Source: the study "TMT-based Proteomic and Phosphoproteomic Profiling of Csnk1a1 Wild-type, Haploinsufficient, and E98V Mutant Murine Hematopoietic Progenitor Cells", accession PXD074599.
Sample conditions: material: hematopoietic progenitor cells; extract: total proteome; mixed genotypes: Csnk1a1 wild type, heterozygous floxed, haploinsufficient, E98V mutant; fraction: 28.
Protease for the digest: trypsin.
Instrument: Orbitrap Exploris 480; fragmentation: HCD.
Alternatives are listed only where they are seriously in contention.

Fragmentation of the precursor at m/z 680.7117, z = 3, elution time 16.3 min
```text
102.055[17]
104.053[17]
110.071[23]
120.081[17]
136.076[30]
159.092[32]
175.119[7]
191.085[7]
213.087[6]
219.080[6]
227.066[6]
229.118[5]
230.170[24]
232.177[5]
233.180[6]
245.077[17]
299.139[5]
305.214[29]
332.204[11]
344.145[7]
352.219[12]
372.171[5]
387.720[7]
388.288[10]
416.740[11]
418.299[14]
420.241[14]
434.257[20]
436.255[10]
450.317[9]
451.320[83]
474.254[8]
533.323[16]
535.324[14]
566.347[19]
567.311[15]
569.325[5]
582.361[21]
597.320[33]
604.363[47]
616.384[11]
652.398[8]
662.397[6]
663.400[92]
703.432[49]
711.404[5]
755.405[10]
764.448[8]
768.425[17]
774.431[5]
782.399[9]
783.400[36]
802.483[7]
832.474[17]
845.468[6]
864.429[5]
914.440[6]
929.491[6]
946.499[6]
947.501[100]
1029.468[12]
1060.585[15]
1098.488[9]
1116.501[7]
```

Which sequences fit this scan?
[TMTpro]-LDAVEDLM[Oxidation]AVPDK[TMTpro] (confident)

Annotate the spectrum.
y1 (451.32); y2 (566.35); y3 (663.40); y3++ (332.20); b1 (418.30); b2 (533.32); b3 (604.36); b4 (703.43); b5 (832.47); b6 (947.50); b7 (1060.59); b6-H2O (929.49); internal M[Oxidation]A-CO (191.09); internal PD (213.09); internal M[Oxidation]A (219.08); internal ED-H2O (227.07); internal VE (229.12); internal ED (245.08); internal VED (344.15); Imm-E (102.06); Imm-M (104.05); whole tag (305.21)

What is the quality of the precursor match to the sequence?
The error is +1.3 ppm relative to the theoretical m/z of 680.7108.